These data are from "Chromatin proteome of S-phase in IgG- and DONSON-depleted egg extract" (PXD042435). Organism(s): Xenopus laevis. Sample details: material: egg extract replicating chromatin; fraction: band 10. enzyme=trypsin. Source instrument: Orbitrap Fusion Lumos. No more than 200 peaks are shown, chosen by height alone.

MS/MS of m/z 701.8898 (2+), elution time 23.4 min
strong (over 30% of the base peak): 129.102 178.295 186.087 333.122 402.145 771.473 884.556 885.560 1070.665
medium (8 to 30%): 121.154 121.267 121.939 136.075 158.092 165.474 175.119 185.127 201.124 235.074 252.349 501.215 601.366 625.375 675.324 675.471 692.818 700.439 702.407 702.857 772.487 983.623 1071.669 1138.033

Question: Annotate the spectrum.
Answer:
- 601.37: y_5
- 771.47: y_7 +AV
- 884.56: y_8 +L
- 983.62: y_9 +V
- 1070.67: y_10 +S
- 186.09: b_2 +NA
- 333.12: b_3 +M(ox)
- 129.10: y_1-H2O
- 402.15: b_4-H2O
- 501.22: b_5-H2O
- 158.09: a_2
- 185.13: LA internal
- 235.07: M(ox)S internal
- 885.56: y_8 isotope
- 1071.67: y_10 isotope

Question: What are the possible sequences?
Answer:
1) NAM(ox)SVLAVNNLLK - 0.99

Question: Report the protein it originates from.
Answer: Glyoxylate reductase/hydroxypyruvate reductase (LOC398508, Q6NTT1), residues 318 to 330; it is shared, with other genes numbering 2.

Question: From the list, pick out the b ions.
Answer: b2 and b3.

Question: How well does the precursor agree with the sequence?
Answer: m/z (calc) = 701.8898; error = 0.0 ppm.

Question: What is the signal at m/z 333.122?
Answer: m/z 333.122 = b_3; the first 3 residues (NAM), charge 1+.